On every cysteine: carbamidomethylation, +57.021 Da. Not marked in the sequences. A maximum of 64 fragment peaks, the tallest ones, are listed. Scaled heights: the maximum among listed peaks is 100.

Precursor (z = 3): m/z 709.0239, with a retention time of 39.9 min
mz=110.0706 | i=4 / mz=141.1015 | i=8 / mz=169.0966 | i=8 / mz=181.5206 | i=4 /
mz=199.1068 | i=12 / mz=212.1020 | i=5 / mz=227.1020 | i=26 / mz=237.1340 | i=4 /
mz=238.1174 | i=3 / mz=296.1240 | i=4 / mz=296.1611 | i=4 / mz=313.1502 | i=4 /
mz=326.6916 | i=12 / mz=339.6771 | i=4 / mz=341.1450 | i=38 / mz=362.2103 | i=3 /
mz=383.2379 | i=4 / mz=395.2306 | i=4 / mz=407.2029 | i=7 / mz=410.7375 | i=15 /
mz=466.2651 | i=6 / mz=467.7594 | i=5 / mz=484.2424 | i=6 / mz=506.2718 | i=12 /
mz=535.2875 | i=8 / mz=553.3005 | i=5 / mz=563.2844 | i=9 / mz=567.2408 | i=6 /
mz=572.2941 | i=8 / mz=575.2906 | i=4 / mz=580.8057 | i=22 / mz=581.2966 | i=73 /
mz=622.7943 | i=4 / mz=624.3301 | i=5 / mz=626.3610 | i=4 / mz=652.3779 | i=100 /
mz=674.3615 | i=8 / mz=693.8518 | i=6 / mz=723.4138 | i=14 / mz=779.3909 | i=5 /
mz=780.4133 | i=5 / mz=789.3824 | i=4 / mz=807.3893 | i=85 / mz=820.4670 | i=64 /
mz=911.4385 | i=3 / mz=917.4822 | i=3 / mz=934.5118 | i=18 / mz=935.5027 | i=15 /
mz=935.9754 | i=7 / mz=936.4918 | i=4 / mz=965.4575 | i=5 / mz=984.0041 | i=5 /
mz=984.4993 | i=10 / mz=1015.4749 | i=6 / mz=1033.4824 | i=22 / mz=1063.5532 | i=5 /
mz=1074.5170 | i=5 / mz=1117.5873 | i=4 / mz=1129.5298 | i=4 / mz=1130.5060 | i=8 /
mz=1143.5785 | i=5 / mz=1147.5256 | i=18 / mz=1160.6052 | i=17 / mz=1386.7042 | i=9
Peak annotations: {"383.2379": "y3", "652.3779": "y6", "326.6916": "y6²⁺", "723.4138": "y7", "362.2103": "y7²⁺", "820.4670": "y8", "410.7375": "y8²⁺", "934.5118": "y9", "467.7594": "y9²⁺", "1063.5532": "y10", "1160.6052": "y11", "580.8057": "y11²⁺", "1386.7042": "y13", "693.8518": "y13²⁺", "984.0041": "y19²⁺", "553.3005": "b6", "624.3301": "b7", "965.4575": "b10", "917.4822": "y9-NH3", "1143.5785": "y11-NH3", "572.2941": "y11-NH3²⁺", "238.1174": "b3-H2O", "535.2875": "b6-H2O", "141.1015": "int PA-CO", "169.0966": "int PA", "199.1068": "int PT", "212.1020": "int NP", "227.1020": "int PE", "237.1340": "int HV", "296.1611": "int PPT", "341.1450": "int PEN", "395.2306": "int PPTV", "407.2029": "int PATH", "466.2651": "int PPTVA", "484.2424": "int PTVAD", "506.2718": "int PATHV", "567.2408": "int PEPEN", "575.2906": "int PAPATH", "581.2966": "int PPTVAD", "110.0706": "H immonium", "984.4993": "y19²⁺ M+1"}
Proposed sequence: ASPPTVADPEPENPAPATHVK
Posterior probability: 99%
Mods: none
Formula: C93H145N25O32
Theoretical neutral mass: 2124.0487 Da
Precursor error: +0.5 ppm
Matched intensity: 71%
Bonds covered: 11 of 20
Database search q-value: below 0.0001
Taxon: Toxoplasma gondii
Neutral mass: 2124.050 Da

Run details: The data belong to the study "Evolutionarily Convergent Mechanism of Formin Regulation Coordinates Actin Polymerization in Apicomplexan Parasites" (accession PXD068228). Source organism: Toxoplasma gondii ME49. Conditions of this sample: strain: ME49; extract: in-gel tryptic digest. The protein sample was treated with trypsin for digestion. Tandem mass spectra were obtained on Orbitrap Eclipse.